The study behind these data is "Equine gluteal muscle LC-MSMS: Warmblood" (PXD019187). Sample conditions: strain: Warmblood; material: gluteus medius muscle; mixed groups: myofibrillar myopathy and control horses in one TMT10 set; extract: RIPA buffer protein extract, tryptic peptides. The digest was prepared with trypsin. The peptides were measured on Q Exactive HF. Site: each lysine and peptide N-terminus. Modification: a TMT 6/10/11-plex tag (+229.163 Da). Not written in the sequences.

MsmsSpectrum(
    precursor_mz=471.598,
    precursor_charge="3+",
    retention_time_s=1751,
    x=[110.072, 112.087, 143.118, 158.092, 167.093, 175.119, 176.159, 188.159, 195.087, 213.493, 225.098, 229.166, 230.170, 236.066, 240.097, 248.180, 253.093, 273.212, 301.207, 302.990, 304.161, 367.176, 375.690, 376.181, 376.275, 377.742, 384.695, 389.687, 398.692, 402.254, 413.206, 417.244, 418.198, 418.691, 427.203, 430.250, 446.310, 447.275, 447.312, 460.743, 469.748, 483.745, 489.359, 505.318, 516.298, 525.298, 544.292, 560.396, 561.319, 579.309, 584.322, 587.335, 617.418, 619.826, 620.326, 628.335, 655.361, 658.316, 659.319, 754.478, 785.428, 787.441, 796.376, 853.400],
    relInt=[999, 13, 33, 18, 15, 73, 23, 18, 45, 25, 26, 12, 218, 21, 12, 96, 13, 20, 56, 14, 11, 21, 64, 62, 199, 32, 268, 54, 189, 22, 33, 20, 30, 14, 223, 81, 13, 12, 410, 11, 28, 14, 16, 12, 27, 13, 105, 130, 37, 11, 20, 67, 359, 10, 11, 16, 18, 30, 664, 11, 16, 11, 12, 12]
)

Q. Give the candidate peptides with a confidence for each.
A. AENDHGIAK
How sure: 99%
Could also be: nothing close

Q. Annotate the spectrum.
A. 110.072 H immonium, 167.093 internal HG-28, 195.087 internal HG, 225.098 internal DH-28, 230.170 tag ion, 253.093 internal DH, 273.212 a1, 301.207 b1, 376.275 y1, 377.742 y5^2, 389.687 b5-18^2, 398.692 b5^2, 402.254 a2, 418.198 b6-18^2, 418.691 b6-17^2, 427.203 b6^2, 430.250 b2, 447.312 y2, 483.745 b7^2, 516.298 a3, 544.292 b3, 560.396 y3, 617.418 y4, 659.319 b4, 754.478 y5, 796.376 b5, 853.400 b6

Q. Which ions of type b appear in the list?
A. b1, b2, b3, b4, b5, b6 and b7.